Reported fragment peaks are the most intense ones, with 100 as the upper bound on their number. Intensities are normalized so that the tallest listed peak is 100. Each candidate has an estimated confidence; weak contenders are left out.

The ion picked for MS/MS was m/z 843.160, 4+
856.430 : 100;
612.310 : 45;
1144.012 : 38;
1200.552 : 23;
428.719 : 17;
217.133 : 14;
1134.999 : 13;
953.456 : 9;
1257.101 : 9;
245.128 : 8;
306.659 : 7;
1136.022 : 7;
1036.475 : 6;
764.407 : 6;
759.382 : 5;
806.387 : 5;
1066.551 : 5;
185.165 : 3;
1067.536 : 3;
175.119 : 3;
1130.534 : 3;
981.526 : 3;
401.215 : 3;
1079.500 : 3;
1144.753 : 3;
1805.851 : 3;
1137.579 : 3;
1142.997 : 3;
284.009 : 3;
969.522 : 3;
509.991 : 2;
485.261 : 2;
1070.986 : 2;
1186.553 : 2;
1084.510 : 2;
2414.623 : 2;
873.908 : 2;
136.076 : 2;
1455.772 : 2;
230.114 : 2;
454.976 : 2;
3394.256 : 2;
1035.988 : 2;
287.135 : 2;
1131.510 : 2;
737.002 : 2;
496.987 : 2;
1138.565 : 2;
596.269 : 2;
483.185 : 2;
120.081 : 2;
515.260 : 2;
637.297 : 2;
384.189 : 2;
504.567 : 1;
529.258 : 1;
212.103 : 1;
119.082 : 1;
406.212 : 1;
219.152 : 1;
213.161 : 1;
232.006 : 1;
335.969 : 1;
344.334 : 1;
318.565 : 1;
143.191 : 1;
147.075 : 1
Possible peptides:
1. VIWDHLSTMYDMQALHESEILPFPNPER picked at isotope +1, 90%
Mods: none; Share of listed intensity explained: 77%; Species: Homo sapiens; Measured neutral mass: 3368.611 Da (M+1 peak)
Ion assignments: 120.081 [imm F], 136.076 [imm Y], 175.119 [y1], 185.165 [a2], 212.103 [int PN], 213.161 [b2], 217.133 [int PF-CO], 245.128 [int PF], 287.135 [y2-NH3], 306.659 [y5(2+)], 384.189 [y3-NH3], 401.215 [y3], 428.719 [y7(2+)], 483.185 [int HESE], 485.261 [y8(2+)], 515.260 [y4], 612.310 [y5], 759.382 [y6], 764.407 [b6], 806.387 [y20(3+)], 856.430 [y7], 969.522 [y8], 1035.988 [b17(2+)], 1070.986 [b18-NH3(2+)], 1079.500 [b18(2+)], 1134.999 [b19-H2O(2+)], 1144.012 [b19(2+)], 1200.552 [b20(2+)], 1257.101 [b21(2+)]

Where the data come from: This sample is of Homo sapiens origin. The peptides come from proteins digested with trypsin. Note that fragmentation was by HCD.